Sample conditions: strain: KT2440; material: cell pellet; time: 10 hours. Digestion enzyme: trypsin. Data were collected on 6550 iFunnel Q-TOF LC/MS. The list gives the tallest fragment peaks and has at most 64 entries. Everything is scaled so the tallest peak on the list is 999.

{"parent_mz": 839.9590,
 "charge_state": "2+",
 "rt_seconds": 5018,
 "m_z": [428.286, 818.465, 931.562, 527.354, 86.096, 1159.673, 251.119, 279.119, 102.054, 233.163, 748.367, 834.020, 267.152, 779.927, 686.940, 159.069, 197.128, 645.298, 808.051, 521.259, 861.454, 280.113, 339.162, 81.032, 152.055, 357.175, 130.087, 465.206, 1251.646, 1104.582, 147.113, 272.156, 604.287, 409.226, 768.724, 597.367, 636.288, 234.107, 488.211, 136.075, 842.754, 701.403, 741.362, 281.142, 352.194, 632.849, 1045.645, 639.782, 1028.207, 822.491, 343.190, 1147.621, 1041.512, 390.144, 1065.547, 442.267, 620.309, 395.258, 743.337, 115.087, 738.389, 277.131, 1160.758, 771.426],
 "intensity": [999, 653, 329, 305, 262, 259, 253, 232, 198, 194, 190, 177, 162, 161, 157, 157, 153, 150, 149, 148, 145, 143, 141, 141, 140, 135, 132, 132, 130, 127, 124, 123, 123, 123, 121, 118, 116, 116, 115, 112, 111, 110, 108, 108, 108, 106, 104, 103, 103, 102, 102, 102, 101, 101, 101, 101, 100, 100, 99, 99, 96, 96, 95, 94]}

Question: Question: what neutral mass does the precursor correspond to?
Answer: The neutral mass is 1677.903 Da, from (m/z − 1.00728) × 2.

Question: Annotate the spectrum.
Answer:
147.11  y(1)
428.29  y(4)
527.35  y(5)
931.56  y(9)
1159.67  y(11)
279.12  b(2)
748.37  b(6)
861.45  b(7)
1251.65  b(11)
130.09  y(1)-NH3
251.12  a(2)
357.18  int LQD
86.10  Imm-L/I

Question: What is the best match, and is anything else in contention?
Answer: FMLQDLLGSFVPALK
Confidence: high, 99%
Not ruled out: -

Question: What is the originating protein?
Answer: Transporter (yjiY, Q88E27), residues 494 to 508.

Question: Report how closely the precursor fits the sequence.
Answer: The calculated m/z comes out at 839.9655, for an error of -7.7 ppm.